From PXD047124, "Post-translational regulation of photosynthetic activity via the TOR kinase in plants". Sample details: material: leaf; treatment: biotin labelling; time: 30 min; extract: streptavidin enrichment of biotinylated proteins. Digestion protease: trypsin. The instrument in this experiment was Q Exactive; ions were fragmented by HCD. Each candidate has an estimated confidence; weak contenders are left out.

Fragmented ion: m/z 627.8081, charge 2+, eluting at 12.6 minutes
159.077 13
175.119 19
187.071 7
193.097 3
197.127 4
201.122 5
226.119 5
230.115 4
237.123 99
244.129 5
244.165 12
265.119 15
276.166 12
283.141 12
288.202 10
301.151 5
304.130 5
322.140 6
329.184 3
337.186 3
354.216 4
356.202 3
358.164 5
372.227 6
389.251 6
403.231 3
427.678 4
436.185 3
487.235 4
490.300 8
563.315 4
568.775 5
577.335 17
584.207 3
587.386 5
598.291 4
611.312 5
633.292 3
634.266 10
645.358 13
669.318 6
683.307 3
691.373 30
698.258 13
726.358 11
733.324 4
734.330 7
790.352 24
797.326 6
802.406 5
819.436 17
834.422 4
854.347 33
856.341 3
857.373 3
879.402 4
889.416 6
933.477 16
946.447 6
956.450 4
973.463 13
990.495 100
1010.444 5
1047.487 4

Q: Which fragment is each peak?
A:
y1 +R: 175.119
y2 +T: 276.166
y3 +I: 389.251
y4 +T: 490.300
y5 +S: 577.335
y6 +N: 691.373
y7 +Q: 819.436
y8 +N: 933.477
y9 +G: 990.495
b2 +TY: 265.119
b3 +G: 322.140
b4 +N: 436.185
y3-NH3: 372.227
y6-H2O^2: 337.186
y7-NH3: 802.406
y9-NH3: 973.463
y9-NH3^2: 487.235
y10-NH3^2: 568.775
b3-H2O: 304.130
a2: 237.123

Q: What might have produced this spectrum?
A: TYGNQNSTITR 0.99
Apparently also in the isolation window: AATGVGVM(ox)M(ox)NDR, 2+, precursor 627.28. Ions: b3 244.129, b4 301.151, y5 698.258, y6 797.326, y7 854.347, y9 1010.444